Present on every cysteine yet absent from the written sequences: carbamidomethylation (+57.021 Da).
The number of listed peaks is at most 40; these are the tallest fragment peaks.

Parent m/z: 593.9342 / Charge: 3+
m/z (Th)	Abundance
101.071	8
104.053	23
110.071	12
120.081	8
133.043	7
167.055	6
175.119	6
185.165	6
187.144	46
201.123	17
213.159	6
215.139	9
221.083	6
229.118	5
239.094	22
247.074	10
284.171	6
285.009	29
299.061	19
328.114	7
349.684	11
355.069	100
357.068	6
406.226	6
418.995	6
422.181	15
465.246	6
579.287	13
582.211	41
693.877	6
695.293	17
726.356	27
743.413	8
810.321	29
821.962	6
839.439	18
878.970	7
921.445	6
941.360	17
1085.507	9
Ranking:
- DLVHNFLMDLCCSR, 99%
Elemental formula: C74H118N22O23S3; Matched intensity: 48%; Bonds covered: 10 of 13; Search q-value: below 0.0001; Protein match: Nucleolar pre-ribosomal-associated protein 1 (Urb1, Q571H0); Position in protein: 305-318; Neutral mass: 1778.781 Da; Residues whose order the peaks leave open: D1-L2, V3-H4, C12-S13
Identified fragments: M immonium = 104.053 | H immonium = 110.071 | F immonium = 120.081 | C(cam) immonium = 133.043 | y1 = 175.119 | int LV-CO = 185.165 | a2 = 201.123 | int LV = 213.159 | b2 = 229.118 | int MD = 247.074 | y3 = 422.181 | b4 = 465.246 | b5 = 579.287 | y4 = 582.211 | y5 = 695.293 | b6 = 726.356 | y6 = 810.321 | b7 = 839.439 | y7 = 941.360 | b9 = 1085.507

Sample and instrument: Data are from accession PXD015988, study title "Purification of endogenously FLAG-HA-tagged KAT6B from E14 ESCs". Source species: Mus musculus. Cleaved with trypsin. The spectra come from Orbitrap Fusion Lumos, and fragmentation was by HCD.